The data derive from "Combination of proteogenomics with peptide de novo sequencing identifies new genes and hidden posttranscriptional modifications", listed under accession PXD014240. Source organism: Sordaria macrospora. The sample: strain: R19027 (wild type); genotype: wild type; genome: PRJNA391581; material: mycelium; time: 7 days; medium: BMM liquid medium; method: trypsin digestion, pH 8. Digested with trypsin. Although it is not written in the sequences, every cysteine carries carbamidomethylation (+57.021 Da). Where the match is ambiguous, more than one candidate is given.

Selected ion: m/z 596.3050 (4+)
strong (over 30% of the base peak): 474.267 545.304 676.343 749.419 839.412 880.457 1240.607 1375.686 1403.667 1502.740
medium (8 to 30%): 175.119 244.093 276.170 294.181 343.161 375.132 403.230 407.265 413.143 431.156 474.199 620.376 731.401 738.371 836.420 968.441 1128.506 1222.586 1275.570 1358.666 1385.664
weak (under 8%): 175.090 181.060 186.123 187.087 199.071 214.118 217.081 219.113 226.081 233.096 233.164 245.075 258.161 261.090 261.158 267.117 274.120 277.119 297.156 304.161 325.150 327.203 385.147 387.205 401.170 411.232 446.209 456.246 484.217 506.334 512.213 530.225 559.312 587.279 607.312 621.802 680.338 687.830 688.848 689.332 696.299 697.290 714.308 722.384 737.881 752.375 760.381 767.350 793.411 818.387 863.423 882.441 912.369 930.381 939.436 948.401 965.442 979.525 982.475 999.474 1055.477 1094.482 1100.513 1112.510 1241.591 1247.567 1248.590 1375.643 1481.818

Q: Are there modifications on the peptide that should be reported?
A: No reportable modification.

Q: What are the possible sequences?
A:
#1 KFEFQRPYGSYVMENVLFK	0.99

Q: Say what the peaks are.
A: 186.123: int NV-CO, 214.118: int NV, 226.081: int EN-H2O, 233.096: int ME-CO, 233.164: int LF-CO, 244.093: int EN, 258.161: b2-H2O, 261.090: int ME, 261.158: int LF, 276.170: b2, 277.119: int FE, 294.181: y2, 325.150: int ENV-H2O, 327.203: int NVL, 343.161: int ENV, 375.132: int MEN, 387.205: b3-H2O, 407.265: y3, 456.246: int ENVL, 474.199: int VMEN, 506.334: y4, 620.376: y5, 680.338: b5, 731.401: y6-H2O, 749.419: y6, 863.423: y7-NH3, 880.457: y7, 979.525: y8, 1240.607: b10, 1385.664: b11-H2O, 1403.667: b11, 1502.740: b12
Probable co-eluting peptide: EDWVTTSEYMAAVER/3 at m/z 596.27, with 175.119: y1, 245.075: b2, 304.161: y2, 403.230: y3, 431.156: b3, 474.267: y4, 530.225: b4, 545.304: y5, 676.343: y6, 839.412: y7, 1055.477: y9